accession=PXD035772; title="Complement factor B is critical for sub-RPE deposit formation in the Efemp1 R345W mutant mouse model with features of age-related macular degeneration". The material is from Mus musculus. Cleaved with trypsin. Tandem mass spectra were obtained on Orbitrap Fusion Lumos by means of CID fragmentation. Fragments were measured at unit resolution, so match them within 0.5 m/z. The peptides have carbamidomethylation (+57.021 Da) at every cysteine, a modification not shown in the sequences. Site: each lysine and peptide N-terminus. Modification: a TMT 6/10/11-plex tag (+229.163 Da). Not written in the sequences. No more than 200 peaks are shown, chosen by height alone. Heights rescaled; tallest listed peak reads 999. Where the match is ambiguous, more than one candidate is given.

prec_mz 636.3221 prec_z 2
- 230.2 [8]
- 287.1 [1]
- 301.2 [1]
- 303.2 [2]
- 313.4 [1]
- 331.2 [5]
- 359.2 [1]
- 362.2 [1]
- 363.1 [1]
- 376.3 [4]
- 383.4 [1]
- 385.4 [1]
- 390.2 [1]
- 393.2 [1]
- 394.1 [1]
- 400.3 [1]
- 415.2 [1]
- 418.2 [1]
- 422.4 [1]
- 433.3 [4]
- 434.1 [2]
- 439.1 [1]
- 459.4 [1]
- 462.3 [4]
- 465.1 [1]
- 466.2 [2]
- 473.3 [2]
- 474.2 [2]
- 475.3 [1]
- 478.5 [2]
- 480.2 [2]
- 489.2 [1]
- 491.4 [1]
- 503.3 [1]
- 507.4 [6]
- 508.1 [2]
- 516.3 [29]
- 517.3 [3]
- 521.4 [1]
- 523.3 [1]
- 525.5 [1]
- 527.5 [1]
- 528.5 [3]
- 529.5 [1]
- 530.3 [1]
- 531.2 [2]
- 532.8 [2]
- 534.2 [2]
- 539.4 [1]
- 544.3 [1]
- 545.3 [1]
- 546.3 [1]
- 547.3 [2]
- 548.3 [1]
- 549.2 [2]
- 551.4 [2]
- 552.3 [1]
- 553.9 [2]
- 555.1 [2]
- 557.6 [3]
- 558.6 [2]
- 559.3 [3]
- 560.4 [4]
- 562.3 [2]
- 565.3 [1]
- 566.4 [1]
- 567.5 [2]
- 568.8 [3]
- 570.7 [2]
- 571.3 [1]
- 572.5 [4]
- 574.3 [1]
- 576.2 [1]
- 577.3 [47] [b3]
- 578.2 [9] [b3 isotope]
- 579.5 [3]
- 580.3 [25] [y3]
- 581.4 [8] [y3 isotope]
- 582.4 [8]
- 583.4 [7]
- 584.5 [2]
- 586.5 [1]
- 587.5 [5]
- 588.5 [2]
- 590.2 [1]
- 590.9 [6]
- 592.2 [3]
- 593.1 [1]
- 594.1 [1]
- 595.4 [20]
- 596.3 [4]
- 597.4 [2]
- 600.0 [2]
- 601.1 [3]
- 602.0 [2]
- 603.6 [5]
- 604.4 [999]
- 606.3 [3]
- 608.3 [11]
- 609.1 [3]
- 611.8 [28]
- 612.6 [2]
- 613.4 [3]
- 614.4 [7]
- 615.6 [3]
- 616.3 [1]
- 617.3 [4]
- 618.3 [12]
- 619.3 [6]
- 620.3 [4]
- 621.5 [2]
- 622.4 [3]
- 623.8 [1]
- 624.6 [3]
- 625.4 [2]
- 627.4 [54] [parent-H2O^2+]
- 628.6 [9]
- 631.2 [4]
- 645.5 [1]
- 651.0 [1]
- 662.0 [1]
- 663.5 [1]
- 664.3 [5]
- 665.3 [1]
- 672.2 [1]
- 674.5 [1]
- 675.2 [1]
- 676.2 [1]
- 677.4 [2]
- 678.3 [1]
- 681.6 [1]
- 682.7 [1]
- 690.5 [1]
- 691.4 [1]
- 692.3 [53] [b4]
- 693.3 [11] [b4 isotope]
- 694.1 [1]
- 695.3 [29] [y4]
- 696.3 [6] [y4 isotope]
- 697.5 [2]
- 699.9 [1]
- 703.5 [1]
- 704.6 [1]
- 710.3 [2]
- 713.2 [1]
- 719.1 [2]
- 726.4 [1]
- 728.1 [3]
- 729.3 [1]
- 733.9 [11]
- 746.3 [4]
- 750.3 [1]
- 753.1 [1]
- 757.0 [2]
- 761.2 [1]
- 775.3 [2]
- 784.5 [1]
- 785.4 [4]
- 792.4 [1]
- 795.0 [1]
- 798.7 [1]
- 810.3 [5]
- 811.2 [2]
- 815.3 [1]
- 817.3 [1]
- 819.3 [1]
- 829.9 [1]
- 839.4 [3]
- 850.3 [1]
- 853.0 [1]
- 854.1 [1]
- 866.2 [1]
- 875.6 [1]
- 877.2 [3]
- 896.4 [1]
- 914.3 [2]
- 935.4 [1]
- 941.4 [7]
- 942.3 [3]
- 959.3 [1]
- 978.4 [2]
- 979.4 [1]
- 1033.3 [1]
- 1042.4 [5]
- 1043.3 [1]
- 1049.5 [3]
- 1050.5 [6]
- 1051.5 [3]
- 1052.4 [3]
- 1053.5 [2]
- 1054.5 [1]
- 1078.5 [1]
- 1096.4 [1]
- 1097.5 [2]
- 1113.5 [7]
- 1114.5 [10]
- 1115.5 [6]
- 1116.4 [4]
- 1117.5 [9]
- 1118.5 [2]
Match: TMDDM(+15.99)GK
ID confidence: 90%
Formula: C46[13C]8H92N10[15N]2O18S2; Calculated mass: 1270.6303 Da; Error: -0.5 ppm; Explained intensity: 14%; Source protein: Amine oxidase [flavin-containing] A (Maoa, Q64133); Protein positions: 130-136